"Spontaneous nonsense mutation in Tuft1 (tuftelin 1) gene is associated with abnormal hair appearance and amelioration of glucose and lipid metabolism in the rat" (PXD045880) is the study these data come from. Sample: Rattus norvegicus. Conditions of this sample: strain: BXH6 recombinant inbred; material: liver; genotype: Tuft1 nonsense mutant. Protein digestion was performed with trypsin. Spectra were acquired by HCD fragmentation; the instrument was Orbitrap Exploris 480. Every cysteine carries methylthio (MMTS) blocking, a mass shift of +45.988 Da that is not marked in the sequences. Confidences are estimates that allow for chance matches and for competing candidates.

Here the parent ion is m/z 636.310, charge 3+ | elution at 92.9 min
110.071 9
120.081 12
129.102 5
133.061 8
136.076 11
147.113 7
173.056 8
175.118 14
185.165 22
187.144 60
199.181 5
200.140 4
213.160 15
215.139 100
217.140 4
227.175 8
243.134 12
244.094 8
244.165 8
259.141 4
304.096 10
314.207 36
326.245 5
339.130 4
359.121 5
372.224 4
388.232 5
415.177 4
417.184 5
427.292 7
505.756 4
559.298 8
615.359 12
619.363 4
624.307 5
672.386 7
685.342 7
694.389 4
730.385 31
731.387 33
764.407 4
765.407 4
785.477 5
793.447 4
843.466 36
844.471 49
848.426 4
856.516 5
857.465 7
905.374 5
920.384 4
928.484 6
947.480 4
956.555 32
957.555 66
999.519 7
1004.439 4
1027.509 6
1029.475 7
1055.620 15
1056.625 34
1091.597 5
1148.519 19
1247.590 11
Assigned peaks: [(110.071, "immonium H"), (120.081, "immonium F"), (129.102, "y1-H2O"), (136.076, "immonium Y"), (147.113, "y1"), (415.177, "b3"), (559.298, "y4"), (672.386, "y5"), (785.477, "y6"), (856.516, "y7"), (920.384, "b7")]
Proposed sequence: YNHWFDGMALLHQFK
Posterior probability: 0.90
PTMs: none | Formula: C91H123N23O21S | Explained intensity: 9% | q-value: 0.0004